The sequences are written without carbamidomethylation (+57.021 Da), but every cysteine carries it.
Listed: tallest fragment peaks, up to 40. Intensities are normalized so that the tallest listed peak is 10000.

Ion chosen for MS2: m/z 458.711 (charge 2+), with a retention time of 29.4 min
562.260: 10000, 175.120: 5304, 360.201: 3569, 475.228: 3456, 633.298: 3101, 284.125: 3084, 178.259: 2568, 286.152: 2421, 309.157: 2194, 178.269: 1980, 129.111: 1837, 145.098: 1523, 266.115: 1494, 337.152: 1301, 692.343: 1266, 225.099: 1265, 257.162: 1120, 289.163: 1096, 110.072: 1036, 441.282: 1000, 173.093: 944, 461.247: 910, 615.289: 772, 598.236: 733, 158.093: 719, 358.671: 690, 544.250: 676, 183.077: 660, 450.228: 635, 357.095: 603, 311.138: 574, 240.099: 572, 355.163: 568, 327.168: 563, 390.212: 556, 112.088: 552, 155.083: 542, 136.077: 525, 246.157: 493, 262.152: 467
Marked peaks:
| m/z | ion |
|---|---|
| 112.088 | imm(R-NH3) |
| 145.098 | AT-CO internal |
| 155.083 | a2 |
| 158.093 | y1-NH3 |
| 173.093 | AT internal |
| 175.120 | y1 |
| 183.077 | b2 |
| 266.115 | b3-H2O |
| 284.125 | b3 |
| 289.163 | y2 |
| 327.168 | a4 |
| 337.152 | b4-H2O |
| 355.163 | b4 |
| 358.671 | y7-H2O++ |
| 360.201 | y3 |
| 475.228 | y4 |
| 544.250 | y5-H2O |
| 562.260 | y5 |
| 615.289 | y6-H2O |
| 633.298 | y6 |
Ranked matches:
- [-17.0265]-QATASDANR	99%
Modified residues: cyclisation to pyroglutamate on the N-terminus; Calculated mass: 915.4046 Da; Matched intensity: 64%; Cleavages seen: 7 of 8; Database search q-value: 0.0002; Species: Rhizobium etli; Observed mass: 915.407 Da

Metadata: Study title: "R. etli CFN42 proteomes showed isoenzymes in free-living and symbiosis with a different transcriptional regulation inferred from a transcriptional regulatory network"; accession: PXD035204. The sample comes from Rhizobium etli CFN 42. Digestion enzyme: trypsin. How were the spectra acquired? On LTQ, using HCD.